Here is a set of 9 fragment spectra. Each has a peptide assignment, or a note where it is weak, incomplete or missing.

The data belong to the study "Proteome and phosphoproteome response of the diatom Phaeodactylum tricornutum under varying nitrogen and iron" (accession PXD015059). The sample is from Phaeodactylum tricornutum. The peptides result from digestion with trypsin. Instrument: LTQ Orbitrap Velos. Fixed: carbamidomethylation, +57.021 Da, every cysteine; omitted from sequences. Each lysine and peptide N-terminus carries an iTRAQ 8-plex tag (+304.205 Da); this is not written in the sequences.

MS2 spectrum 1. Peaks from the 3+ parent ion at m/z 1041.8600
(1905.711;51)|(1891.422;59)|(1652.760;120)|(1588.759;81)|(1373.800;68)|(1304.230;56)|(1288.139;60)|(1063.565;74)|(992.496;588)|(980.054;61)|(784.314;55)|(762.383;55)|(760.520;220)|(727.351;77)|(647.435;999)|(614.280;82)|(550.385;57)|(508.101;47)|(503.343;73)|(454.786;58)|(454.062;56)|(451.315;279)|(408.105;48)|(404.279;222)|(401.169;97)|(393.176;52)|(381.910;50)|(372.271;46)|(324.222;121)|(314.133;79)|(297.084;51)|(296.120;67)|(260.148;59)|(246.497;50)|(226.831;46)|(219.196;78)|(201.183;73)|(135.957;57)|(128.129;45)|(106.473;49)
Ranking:
* VVSSGS[Phospho]LM[Oxidation]ETNDEPSESGGVIPVK selected as M+1	25%
* VVSS[Phospho]GSLM[Oxidation]ETNDEPSESGGVIPVK selected as M+1	20%
* VVS[Phospho]SGSLM[Oxidation]ETNDEPSESGGVIPVK selected as M+1	20%
* VVS[Phospho]SGSLM[Oxidation]ETN[Deamidated]DEPSESGGVIPVK	15%
Protein match: Biotin carboxylase (ACC2, B7GEB5) | Position in protein: 1155-1178 | Species: Phaeodactylum tricornutum | Neutral mass: 3122.558 Da (M+1 peak)
Fragment assignments (top candidate):
| m/z | ion |
|---|---|
| 296.12 | EPS-H2O internal |
| 314.13 | EPS internal |
| 324.22 | y3++ |
| 404.28 | b1+ |
| 451.32 | y1+ |
| 503.34 | b2+ |
| 550.39 | y2+ |
| 647.44 | y3+ |
| 760.52 | y4+ |
| 1063.57 | b8-H3PO4+ |
| 1373.80 | y11+ |

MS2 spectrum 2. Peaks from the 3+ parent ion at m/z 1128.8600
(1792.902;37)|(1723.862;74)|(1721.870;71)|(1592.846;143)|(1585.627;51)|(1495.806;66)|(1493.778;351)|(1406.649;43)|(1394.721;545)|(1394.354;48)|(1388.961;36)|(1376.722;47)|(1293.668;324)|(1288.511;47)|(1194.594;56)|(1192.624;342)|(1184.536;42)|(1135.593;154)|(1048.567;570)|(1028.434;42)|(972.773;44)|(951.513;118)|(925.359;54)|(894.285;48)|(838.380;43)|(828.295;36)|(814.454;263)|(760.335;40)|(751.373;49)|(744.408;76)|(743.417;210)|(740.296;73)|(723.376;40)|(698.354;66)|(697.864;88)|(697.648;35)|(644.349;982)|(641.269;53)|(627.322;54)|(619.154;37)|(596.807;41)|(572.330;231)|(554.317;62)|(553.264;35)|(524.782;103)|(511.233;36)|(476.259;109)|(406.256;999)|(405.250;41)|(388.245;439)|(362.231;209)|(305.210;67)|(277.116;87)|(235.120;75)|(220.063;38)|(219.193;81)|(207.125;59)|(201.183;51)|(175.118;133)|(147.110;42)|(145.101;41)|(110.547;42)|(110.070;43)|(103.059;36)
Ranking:
* TPS[Phospho]PTNSDDESFEVVTTGSPHAVPSWVR selected as M+1	80%
* TPS[Phospho]PTN[Deamidated]SDDESFEVVTTGSPHAVPSWVR	5%
* TPSPTNS[Phospho]DDESFEVVTTGSPHAVPSWVR selected as M+1	5%
Protein match: Uncharacterized protein (PHATRDRAFT_43205, B7FQZ6) | Position in protein: 134-161 | Species: Phaeodactylum tricornutum | Neutral mass: 3383.558 Da (M+1 peak)
Fragment assignments (top candidate):
| m/z | ion |
|---|---|
| 110.07 | imm. H |
| 175.12 | y1+ |
| 207.13 | PH-CO internal |
| 235.12 | PH internal |
| 277.12 | FE internal |
| 305.21 | whole tag |
| 406.26 | b1+ |
| 476.26 | y8++ |
| 524.78 | y9++ |
| 572.33 | b3-H3PO4+ |
| 596.81 | y11++ |
| 627.32 | y5-NH3+ |
| 644.35 | y5+ |
| 697.86 | y13++ |
| 743.42 | y6+ |
| 814.45 | y7+ |
| 951.51 | y8+ |
| 1048.57 | y9+ |
| 1135.59 | y10+ |
| 1192.62 | y11+ |
| 1293.67 | y12+ |
| 1376.72 | y13-H2O+ |
| 1394.72 | y13+ |
| 1493.78 | y14+ |
| 1592.85 | y15+ |
| 1721.87 | y16+ |

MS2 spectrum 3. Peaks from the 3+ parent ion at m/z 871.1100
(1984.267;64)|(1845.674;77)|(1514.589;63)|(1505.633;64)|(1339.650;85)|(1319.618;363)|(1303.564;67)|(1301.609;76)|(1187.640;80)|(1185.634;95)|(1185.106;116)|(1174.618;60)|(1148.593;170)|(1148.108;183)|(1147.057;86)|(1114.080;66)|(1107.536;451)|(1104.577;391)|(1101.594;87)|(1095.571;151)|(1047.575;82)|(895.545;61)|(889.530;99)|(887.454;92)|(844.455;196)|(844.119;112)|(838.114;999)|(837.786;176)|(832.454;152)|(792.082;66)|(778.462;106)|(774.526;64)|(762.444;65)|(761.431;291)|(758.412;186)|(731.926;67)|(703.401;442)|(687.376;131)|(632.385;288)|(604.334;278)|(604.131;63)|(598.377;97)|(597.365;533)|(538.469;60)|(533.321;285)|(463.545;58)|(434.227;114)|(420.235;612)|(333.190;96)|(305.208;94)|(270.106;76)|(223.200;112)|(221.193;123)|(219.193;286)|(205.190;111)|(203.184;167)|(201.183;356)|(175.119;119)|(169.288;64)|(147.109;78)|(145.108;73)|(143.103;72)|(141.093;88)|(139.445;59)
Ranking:
* DLVEKPDGYEAT[Phospho]GLTGTR selected as M+1	95%
Bond coverage: 11 of 17 | Protein match: Protein kinase domain-containing protein (PHATRDRAFT_36322, B7G108) | Position in protein: 323-340 | Species: Phaeodactylum tricornutum | Neutral mass: 2610.308 Da (M+1 peak)
Fragment assignments:
| m/z | ion |
|---|---|
| 175.12 | y1+ |
| 270.11 | PDG internal |
| 305.21 | whole tag |
| 333.19 | y3+ |
| 420.24 | b1+ |
| 434.23 | y4+ |
| 533.32 | b2+ |
| 597.37 | b5++ |
| 604.33 | y6+ |
| 632.39 | b3+ |
| 687.38 | y7-H3PO4+ |
| 703.40 | b7++ |
| 731.93 | b8++ |
| 758.41 | y8-H3PO4+ |
| 761.43 | b4+ |
| 838.11 | precursor-H3PO4+++ |
| 887.45 | y9-H3PO4+ |
| 1107.54 | y11-H3PO4+ |
| 1319.62 | y13-H3PO4+ |

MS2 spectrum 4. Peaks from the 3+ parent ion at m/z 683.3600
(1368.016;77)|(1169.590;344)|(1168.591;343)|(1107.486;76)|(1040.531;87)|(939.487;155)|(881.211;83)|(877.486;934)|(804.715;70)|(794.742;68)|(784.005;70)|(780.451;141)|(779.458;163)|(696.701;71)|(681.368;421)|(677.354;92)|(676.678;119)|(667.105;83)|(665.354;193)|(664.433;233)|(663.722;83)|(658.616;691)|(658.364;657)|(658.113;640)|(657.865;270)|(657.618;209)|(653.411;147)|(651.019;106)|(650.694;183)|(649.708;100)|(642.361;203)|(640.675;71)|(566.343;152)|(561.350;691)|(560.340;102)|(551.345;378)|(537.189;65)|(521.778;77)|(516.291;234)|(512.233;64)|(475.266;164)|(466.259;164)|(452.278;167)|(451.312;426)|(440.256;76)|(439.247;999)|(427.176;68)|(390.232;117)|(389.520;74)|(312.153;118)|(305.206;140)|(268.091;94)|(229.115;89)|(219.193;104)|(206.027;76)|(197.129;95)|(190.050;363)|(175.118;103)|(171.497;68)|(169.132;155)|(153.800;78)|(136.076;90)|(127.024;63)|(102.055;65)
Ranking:
* FVIDCTQPVDDK selected as M+3	80%
* FVIDCTQ[Deamidated]PVDDK selected as M+2	20%
Deamidation and a 13C precursor both add about 1 Da.
Protein match: Large ribosomal subunit protein eL22 (PTTT1_LOCUS20354, A0A8J9S5Z7) | Position in protein: 10-21 | Species: Phaeodactylum tricornutum | Neutral mass: 2047.058 Da (M+3 peak)
Fragment assignments (top candidate):
| m/z | ion |
|---|---|
| 312.15 | PVD internal |
| 439.25 | y5++ |
| 451.31 | y1+ |
| 452.28 | b1+ |
| 551.35 | b2+ |
| 566.34 | y2+ |
| 664.43 | b3+ |
| 676.68 | precursor-NH3+++ |
| 681.37 | y3+ |
| 779.46 | b4+ |
| 877.49 | y5+ |
| 939.49 | b5+ |
| 1040.53 | b6+ |
| 1168.59 | b7+ |
| 1169.59 | b7+ iso1 |

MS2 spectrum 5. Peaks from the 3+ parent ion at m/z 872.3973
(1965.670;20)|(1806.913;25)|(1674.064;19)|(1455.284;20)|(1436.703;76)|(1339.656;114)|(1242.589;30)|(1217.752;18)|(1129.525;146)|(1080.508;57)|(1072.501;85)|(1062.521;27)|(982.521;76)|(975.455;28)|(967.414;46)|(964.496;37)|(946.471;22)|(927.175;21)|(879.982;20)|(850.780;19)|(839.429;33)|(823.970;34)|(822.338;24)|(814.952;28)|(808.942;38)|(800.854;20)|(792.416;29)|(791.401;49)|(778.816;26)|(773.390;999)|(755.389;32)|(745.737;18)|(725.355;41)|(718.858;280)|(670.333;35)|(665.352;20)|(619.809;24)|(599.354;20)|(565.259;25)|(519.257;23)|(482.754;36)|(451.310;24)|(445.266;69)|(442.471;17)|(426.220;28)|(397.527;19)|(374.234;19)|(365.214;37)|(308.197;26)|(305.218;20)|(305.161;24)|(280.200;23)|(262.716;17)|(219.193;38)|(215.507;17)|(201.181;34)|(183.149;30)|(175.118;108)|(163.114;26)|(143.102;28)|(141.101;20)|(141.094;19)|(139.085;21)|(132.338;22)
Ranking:
* S[Phospho]APSS[Phospho]GNLPPLGPSYSNYSVR selected as M+1	50%
* S[Phospho]APS[Phospho]SGNLPPLGPSYSNYSVR selected as M+1	40%
* SAPS[Phospho]S[Phospho]GNLPPLGPSYSNYSVR selected as M+1	5%
Too few site-determining ions to place the modification firmly.
Protein match: Uncharacterized protein (PTTT1_LOCUS9368, A0A8J9X410) | Position in protein: 343-363 | Species: Phaeodactylum tricornutum | Neutral mass: 2614.170 Da (M+1 peak)
Fragment assignments (top candidate):
| m/z | ion |
|---|---|
| 175.12 | y1+ |
| 308.20 | LPP internal |
| 365.21 | PPLG internal |
| 445.27 | b2-H3PO4+ |
| 565.26 | y10++ |
| 670.33 | y12++ |
| 718.86 | y13++ |
| 725.36 | y6+ |
| 967.41 | b7-H3PO4+ |
| 975.46 | y8+ |
| 1072.50 | y9+ |
| 1080.51 | b8-H3PO4+ |
| 1129.53 | y10+ |
| 1339.66 | y12+ |
| 1436.70 | y13+ |

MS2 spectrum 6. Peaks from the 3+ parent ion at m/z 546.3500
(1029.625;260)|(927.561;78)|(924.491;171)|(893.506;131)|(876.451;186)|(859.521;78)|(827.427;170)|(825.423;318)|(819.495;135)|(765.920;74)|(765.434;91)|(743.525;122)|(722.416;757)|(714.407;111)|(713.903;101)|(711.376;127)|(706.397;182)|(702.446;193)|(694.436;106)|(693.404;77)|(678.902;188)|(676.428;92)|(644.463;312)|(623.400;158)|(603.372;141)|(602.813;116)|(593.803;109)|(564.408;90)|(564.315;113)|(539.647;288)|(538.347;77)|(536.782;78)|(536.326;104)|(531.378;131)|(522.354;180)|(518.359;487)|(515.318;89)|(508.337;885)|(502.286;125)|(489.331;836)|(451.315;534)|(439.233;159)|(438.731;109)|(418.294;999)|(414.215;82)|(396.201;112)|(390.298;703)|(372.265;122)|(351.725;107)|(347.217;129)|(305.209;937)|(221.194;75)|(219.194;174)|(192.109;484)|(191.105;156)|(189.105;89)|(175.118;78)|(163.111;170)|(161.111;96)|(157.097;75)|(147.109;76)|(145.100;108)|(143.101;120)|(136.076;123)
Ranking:
* LILVGDGGVGK selected as M+1	99%
Bond coverage: 7 of 10 | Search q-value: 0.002 | Protein match: GTP-binding nuclear protein (PTTT1_LOCUS23564, A0A8J9X2M1) | Position in protein: 1-11 | Species: Phaeodactylum tricornutum | Neutral mass: 1636.028 Da (M+1 peak)
Fragment assignments:
| m/z | ion |
|---|---|
| 305.21 | whole tag |
| 390.30 | a1+ |
| 418.29 | b1+ |
| 438.73 | y7-NH3++ |
| 439.23 | y7-NH3++ iso1 |
| 451.32 | y1+ |
| 508.34 | y2+ |
| 531.38 | b2+ |
| 644.46 | b3+ |
| 743.53 | b4+ |
| 893.51 | y7+ |
| 1029.63 | b8+ |

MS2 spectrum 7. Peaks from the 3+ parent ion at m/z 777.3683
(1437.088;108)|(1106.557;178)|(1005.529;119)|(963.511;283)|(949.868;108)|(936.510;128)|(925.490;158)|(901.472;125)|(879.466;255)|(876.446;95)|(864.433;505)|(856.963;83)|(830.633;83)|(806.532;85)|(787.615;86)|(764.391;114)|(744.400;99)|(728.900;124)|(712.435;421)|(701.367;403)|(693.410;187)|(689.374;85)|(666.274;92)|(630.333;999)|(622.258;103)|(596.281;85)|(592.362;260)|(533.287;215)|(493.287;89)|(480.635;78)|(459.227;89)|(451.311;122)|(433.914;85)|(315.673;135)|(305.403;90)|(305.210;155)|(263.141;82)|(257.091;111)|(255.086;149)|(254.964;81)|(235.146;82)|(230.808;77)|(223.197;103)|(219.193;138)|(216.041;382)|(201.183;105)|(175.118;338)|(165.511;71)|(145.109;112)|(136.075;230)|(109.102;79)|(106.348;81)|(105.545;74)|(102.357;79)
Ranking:
* STVTGQ[Deamidated]GS[Phospho]TYVYAPGPGFR	90%
Bond coverage: 11 of 18 | Protein match: Uncharacterized protein (PHATRDRAFT_47573, B7G451) | Position in protein: 260-278 | Species: Phaeodactylum tricornutum | Neutral mass: 2329.083 Da
Fragment assignments:
| m/z | ion |
|---|---|
| 136.08 | imm. Y |
| 175.12 | y1+ |
| 235.15 | YV-CO internal |
| 263.14 | YV internal |
| 305.21 | whole tag |
| 315.67 | y6++ |
| 459.23 | y4-NH3+ |
| 493.29 | b2+ |
| 533.29 | y5+ |
| 592.36 | b3+ |
| 630.33 | y6+ |
| 693.41 | b4+ |
| 701.37 | y7+ |
| 864.43 | y8+ |
| 879.47 | b6+ |
| 936.51 | b7+ |
| 963.51 | y9+ |
| 1005.53 | b8-H3PO4+ |
| 1106.56 | b9-H3PO4+ |

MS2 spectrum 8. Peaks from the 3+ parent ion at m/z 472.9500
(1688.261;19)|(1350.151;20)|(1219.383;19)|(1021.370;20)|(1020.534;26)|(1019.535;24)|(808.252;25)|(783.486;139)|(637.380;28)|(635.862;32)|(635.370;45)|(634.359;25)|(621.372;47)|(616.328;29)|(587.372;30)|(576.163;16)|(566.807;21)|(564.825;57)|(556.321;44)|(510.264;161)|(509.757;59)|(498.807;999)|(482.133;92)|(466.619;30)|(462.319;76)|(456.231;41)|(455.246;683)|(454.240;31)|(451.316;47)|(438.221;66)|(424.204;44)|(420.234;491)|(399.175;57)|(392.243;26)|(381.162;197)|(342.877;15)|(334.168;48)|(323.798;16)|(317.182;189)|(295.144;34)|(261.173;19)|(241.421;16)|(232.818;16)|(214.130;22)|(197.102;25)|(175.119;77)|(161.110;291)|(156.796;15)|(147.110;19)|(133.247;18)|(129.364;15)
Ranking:
* DGRPVLWLR selected as M+1	90%
Bond coverage: 5 of 8 | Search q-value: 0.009 | Protein match: CRAL-TRIO domain-containing protein (PTTT1_LOCUS11719, A0A8J9X0J1) | Position in protein: 144-152 | Species: Phaeodactylum tricornutum | Neutral mass: 1415.828 Da (M+1 peak)
Fragment assignments:
| m/z | ion |
|---|---|
| 175.12 | y1+ |
| 214.13 | GR internal |
| 317.18 | b3++ |
| 392.24 | y6++ |
| 420.23 | b1+ |
| 466.62 | precursor-H2O+++ |
| 498.81 | y8++ |
| 556.32 | b7-NH3++ |
| 564.83 | b7++ |
| 587.37 | y4+ |
| 616.33 | b3-NH3+ |
| 621.37 | b8++ |
| 783.49 | y6+ |

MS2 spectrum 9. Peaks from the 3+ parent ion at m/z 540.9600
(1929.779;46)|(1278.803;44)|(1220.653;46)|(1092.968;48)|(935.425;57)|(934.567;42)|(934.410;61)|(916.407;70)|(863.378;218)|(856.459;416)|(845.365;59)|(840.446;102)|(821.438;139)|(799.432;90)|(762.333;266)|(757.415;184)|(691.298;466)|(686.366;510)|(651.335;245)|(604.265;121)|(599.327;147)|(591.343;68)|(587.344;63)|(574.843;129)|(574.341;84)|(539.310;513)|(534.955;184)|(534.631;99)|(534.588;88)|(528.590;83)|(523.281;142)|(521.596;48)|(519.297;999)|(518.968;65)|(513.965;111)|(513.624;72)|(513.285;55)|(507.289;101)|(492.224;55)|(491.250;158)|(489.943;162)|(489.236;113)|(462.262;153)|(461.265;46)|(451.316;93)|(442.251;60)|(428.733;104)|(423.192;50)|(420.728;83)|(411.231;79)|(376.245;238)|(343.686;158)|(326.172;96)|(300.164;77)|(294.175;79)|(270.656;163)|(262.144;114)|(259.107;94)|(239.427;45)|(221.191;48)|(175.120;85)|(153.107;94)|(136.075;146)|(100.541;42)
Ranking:
* AM[Oxidation]QLGLSHSLSR selected as M+1	99%
Bond coverage: 10 of 11 | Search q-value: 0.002 | Protein match: Nop domain-containing protein (PHATRDRAFT_19552, B7FW92) | Position in protein: 147-158 | Species: Phaeodactylum tricornutum | Neutral mass: 1619.858 Da (M+1 peak)
Fragment assignments:
| m/z | ion |
|---|---|
| 175.12 | y1+ |
| 262.14 | y2+ |
| 300.16 | y5++ |
| 343.69 | y6++ |
| 376.25 | b1+ |
| 428.73 | y8++ |
| 462.26 | y4+ |
| 519.30 | precursor-CH4SO+++ |
| 523.28 | b2+ |
| 534.63 | precursor-H2O+++ |
| 534.96 | precursor-NH3+++ |
| 587.34 | b3-CH4SO+ |
| 599.33 | y5+ |
| 651.34 | b3+ |
| 686.37 | y6+ |
| 799.43 | y7+ |
| 821.44 | b5+ |
| 856.46 | y8+ |